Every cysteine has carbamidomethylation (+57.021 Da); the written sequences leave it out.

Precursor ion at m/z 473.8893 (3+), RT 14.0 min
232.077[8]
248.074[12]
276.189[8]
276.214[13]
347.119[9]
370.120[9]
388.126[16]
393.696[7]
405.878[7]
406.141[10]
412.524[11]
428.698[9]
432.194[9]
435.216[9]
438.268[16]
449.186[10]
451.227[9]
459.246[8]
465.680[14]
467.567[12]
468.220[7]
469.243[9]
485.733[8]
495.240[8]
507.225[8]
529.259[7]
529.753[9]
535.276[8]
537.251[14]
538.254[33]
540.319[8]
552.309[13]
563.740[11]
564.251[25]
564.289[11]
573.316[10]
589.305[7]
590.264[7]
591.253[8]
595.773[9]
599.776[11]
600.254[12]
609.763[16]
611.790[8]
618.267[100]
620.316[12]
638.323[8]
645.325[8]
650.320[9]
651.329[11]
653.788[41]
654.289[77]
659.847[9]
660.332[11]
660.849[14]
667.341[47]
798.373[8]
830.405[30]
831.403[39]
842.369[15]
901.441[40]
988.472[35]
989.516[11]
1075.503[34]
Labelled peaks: 406.141 [int. ACSS], 432.194 [b4], 438.268 [y3], 451.227 [y7++], 468.220 [precursor-NH3+++], 485.733 [y8-H2O++], 529.259 [y9-H2O++], 529.753 [y9-NH3++], 538.254 [y9++], 552.309 [y4], 590.264 [b6], 609.763 [y10-NH3++], 618.267 [y10++], 650.320 [y5-NH3], 653.788 [y11++], 667.341 [y5], 830.405 [y6], 901.441 [y7], 988.472 [y8], 1075.503 [y9]
Sequence: IACSSAYDNYKK (99%)
Chemical formula: C61H94N16O21S
Precursor mass error: -2.8 ppm
Backbone bonds with an ion: 9 of 11
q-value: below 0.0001
Precursor neutral mass: 1418.646 Da

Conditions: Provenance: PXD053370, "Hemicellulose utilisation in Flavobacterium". Species sampled: Flavobacterium sp. F52. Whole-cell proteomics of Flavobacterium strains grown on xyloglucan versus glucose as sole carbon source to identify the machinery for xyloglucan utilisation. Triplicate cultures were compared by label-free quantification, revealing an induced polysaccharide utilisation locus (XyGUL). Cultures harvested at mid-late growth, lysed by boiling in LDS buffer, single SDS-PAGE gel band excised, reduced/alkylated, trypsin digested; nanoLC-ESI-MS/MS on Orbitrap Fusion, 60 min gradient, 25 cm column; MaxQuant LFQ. Recorded for this sample: material: whole cells; medium: minimal A medium with glucose. Proteins were digested with trypsin. The spectra were recorded on Orbitrap Fusion.